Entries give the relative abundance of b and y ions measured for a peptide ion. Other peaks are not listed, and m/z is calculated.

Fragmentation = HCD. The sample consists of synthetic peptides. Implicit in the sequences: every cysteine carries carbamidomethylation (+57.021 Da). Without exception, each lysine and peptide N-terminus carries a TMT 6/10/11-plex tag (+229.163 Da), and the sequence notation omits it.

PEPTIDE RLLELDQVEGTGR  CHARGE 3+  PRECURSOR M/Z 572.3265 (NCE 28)
175.119 (6) (y(1))
193.639 (3) (b(1)++)
232.140 (2) (y(2))
250.181 (1) (b(2)++)
306.723 (2) (b(3)++)
333.188 (2) (y(3))
371.245 (18) (b(4)++)
386.271 (1) (b(1))
390.210 (24) (y(4))
427.787 (5) (b(5)++)
485.300 (100) (b(6)++)
519.252 (32) (y(5))
549.329 (35) (b(7)++)
598.864 (14) (b(8)++)
618.321 (18) (y(6))
663.385 (15) (b(9)++)
691.896 (6) (b(10)++)
741.482 (4) (b(4))
742.420 (3) (b(11)++)
746.379 (32) (y(7))
770.930 (4) (b(12)++)
854.566 (2) (b(5))
861.406 (10) (y(8))
969.593 (8) (b(6))
974.490 (6) (y(9))
1097.652 (6) (b(7))
1103.533 (1) (y(10))
1216.617 (1) (y(11))

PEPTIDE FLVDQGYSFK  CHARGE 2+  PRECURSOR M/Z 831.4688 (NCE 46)
376.276 (22) (y(1))
377.239 (100) (b(1))
490.323 (47) (b(2))
523.344 (11) (y(2))
589.391 (14) (b(3))
610.376 (12) (y(3))
704.418 (30) (b(4))
773.440 (3) (y(4))
830.461 (4) (y(5))
832.477 (5) (b(5))
889.498 (5) (b(6))
958.520 (2) (y(6))
1073.547 (1) (y(7))

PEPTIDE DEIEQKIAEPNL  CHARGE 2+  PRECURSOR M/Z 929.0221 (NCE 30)
246.145 (4) (y(2))
343.198 (22) (y(3))
345.197 (8) (b(1))
474.240 (6) (b(2))
587.324 (4) (b(3))
601.345 (10) (b(6)++)
657.887 (18) (b(7)++)
693.406 (22) (b(8)++)
716.366 (4) (b(4))
757.927 (100) (b(9)++)
806.453 (4) (b(10)++)
844.425 (2) (b(5))
863.475 (14) (b(11)++)
1385.804 (2) (b(8))
1514.847 (6) (b(9))

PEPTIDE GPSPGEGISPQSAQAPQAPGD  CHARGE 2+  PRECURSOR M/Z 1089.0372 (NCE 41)
134.045 (1) (y(1))
191.066 (5) (y(2))
287.192 (22) (b(1))
288.119 (100) (y(3))
359.156 (31) (y(4))
384.244 (5) (b(2))
471.276 (50) (b(3))
584.267 (7) (y(6))
625.351 (11) (b(5))
754.393 (33) (b(6))
811.415 (46) (b(7))
924.499 (34) (b(8))
1011.531 (37) (b(9))
1236.642 (5) (b(11))
1323.674 (3) (b(12))
1394.711 (4) (b(13))
1522.770 (4) (b(14))
1593.807 (1) (b(15))